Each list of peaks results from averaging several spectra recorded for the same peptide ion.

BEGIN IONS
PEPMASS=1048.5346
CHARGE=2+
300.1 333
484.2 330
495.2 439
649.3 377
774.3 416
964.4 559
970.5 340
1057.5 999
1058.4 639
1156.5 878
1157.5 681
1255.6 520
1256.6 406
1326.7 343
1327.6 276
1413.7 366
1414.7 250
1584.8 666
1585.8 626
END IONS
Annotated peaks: 970.5 is y8, 1057.5 is y9, 1156.5 is y10, 1255.6 is y11, 1326.7 is y12, 1413.7 is y13, 1584.8 is y15, 484.2 is a5, 495.2 is b5-NH3 or y4-NH3, 1058.4 is y9 iso1, 1157.5 is y10 iso1, 1256.6 is y11 iso1, 1327.6 is y12 iso1, 1414.7 is y13 iso1, 1585.8 is y15 iso1
Matches:
- VNANIGNSAVVSSIEEEVHK - very likely
Formula: C88H146N26O33
Theoretical neutral mass: 2095.0546 Da
Intensity explained: 82%
Bond coverage: 7 of 19

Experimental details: Material from Zea mays was analysed. The fragmentation method was HCD. Fragments were measured at unit resolution, so match them within 0.5 m/z.